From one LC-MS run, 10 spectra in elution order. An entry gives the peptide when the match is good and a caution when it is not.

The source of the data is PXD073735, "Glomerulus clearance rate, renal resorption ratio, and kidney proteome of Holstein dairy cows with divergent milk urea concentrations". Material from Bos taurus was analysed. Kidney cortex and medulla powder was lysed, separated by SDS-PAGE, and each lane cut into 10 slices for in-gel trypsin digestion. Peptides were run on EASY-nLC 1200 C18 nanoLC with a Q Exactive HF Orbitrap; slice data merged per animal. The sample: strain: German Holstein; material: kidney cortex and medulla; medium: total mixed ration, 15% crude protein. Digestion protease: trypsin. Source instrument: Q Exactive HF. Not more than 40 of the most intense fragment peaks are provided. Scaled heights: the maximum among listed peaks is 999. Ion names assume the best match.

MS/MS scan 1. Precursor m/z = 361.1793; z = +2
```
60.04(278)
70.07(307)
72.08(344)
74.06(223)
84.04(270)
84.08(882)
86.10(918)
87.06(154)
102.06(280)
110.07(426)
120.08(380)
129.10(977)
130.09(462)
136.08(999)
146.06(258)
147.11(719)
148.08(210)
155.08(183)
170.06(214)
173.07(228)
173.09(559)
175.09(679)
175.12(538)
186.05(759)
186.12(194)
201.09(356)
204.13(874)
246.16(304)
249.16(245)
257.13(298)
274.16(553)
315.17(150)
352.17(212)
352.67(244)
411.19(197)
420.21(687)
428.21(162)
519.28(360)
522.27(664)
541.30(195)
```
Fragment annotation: no assignments
Best hit: unassigned
Precursor neutral mass: 720.344 Da

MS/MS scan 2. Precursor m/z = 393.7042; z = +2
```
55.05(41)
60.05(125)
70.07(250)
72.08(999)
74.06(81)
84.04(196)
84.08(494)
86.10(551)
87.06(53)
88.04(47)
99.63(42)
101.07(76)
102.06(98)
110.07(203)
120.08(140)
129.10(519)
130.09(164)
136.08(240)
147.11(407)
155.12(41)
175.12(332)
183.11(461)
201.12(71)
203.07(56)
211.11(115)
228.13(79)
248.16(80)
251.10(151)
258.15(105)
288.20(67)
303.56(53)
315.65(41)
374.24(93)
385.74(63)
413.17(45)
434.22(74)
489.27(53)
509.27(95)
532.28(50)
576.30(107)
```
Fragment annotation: imm V at 72.08, y1-H2O at 129.10, imm K-NH3 at 84.08, a2 at 183.11, y1 at 147.11, a1 at 84.04, y1-NH3 at 130.09, imm S at 60.05, b2 at 211.11, y5 at 576.30, y2-NH3 at 258.15, y3 at 374.24, imm Q at 101.07, y4 at 489.27, imm D at 88.04, b4 at 413.17
Best hit: (pyro)-QVSDVQK (0.65)
Precursor neutral mass: 785.394 Da

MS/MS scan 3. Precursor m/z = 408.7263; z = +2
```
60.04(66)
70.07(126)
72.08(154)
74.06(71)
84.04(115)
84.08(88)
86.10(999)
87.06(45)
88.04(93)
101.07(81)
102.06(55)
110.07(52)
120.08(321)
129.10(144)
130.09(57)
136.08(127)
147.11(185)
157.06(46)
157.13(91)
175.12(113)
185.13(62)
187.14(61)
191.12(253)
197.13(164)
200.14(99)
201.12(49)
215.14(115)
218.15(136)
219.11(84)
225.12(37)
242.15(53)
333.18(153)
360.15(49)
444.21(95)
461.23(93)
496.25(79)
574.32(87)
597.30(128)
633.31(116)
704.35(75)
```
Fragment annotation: imm L/I at 86.10, y1 at 147.11, y1-H2O at 129.10, y2 at 218.15, imm E-H2O at 84.04, a2 at 215.14, y2-H2O at 200.14, y4-NH3 at 444.21, y4 at 461.23, imm D at 88.04, imm K-NH3 at 84.08, y5 at 574.32, imm Q at 101.07, y1-NH3 at 130.09, a1 at 102.06, internal LQ at 242.15, y2-NH3 at 201.12, b2-H2O at 225.12
Best hit: ELLQDAK (0.95)
Modified residues: none
Precursor error: -1.0 ppm
Precursor neutral mass: 815.438 Da
Residues the ladder does not order: E1-L2, Q4-D5

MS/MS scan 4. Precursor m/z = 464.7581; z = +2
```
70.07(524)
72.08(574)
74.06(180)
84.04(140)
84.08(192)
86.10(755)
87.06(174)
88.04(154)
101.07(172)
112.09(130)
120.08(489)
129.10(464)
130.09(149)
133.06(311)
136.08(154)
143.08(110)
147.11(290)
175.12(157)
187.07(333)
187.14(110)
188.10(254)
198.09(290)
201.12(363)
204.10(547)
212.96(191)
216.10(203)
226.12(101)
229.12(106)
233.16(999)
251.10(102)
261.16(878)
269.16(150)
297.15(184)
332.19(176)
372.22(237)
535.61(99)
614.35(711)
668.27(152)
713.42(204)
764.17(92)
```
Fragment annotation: no assignments
Best hit: not identified
Precursor neutral mass: 927.502 Da

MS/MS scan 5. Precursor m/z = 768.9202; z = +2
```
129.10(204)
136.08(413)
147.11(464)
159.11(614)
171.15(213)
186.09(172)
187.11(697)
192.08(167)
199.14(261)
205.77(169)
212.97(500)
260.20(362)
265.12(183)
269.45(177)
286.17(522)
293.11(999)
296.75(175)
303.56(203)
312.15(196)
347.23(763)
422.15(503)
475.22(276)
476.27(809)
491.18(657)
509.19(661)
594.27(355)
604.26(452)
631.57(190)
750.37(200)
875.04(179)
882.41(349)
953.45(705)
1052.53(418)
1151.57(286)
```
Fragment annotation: no assignments
Best hit: unidentified
Precursor neutral mass: 1535.826 Da

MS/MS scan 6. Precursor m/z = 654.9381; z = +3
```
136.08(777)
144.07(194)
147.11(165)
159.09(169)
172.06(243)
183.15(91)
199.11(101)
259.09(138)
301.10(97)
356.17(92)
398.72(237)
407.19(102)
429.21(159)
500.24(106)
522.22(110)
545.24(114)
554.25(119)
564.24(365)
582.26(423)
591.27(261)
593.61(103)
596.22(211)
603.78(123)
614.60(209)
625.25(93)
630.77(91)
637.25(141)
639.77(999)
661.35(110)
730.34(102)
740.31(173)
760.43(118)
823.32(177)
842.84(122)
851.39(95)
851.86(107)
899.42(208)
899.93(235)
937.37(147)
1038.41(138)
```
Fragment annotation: no assignments
Best hit: not identified
Precursor neutral mass: 1961.792 Da

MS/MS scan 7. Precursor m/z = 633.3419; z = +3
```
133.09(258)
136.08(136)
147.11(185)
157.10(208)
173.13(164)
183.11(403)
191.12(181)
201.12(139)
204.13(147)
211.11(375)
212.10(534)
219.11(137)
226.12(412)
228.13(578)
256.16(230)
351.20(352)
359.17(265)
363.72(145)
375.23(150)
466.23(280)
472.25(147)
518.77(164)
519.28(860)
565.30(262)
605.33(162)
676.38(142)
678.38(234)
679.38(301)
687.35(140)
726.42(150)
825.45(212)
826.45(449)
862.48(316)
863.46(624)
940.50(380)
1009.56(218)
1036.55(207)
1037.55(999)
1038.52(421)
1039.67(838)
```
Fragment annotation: no assignments
Best hit: no peptide assigned
Precursor neutral mass: 1897.004 Da
Some peaks fit a peptide that may have been co-isolated: LNPNFLVDFGK [z=2] - y1 at 147.11, y2 at 204.13, b2 at 228.13, y3 at 351.20, y4 at 466.23, y5 at 565.30, y6 at 678.38, y7 at 825.45, y9 at 1036.55

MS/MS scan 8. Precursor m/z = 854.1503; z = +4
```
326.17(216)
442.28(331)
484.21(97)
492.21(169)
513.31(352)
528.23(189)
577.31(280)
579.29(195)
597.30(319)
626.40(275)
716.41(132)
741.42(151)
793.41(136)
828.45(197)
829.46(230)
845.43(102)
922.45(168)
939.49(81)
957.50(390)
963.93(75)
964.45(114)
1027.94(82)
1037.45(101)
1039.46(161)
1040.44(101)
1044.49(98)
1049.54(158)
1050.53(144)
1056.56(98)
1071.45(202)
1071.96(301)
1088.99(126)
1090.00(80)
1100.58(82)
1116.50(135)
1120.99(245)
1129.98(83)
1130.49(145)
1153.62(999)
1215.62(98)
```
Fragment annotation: no assignments
Best hit: unassigned
Precursor neutral mass: 3412.572 Da

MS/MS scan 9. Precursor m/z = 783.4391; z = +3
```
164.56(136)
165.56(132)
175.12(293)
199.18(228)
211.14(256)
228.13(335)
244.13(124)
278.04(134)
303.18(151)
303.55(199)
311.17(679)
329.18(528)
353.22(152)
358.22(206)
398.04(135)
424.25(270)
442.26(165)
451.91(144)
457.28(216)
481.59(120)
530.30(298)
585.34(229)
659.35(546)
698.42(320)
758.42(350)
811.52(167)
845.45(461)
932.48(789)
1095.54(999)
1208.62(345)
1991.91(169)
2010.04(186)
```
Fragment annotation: no assignments
Best hit: no peptide assigned
Precursor neutral mass: 2347.295 Da
Some peaks fit a peptide that may have been co-isolated: LNTIPLFVQLLYSSVENIQR [z=3] - y1 at 175.12, b2 at 228.13, y2 at 303.18, b3 at 329.18, y4 at 530.30, y5 at 659.35, y6 at 758.42, y7 at 845.45, y8 at 932.48, y9 at 1095.54, y10 at 1208.62

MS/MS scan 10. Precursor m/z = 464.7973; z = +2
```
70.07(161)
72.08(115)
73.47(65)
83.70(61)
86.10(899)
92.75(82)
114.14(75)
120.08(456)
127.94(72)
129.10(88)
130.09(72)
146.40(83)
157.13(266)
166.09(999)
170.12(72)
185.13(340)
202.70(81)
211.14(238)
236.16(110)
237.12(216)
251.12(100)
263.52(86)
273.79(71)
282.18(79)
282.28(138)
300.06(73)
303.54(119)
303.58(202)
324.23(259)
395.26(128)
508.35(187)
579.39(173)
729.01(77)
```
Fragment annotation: no assignments
Best hit: no reliable match
Precursor neutral mass: 927.580 Da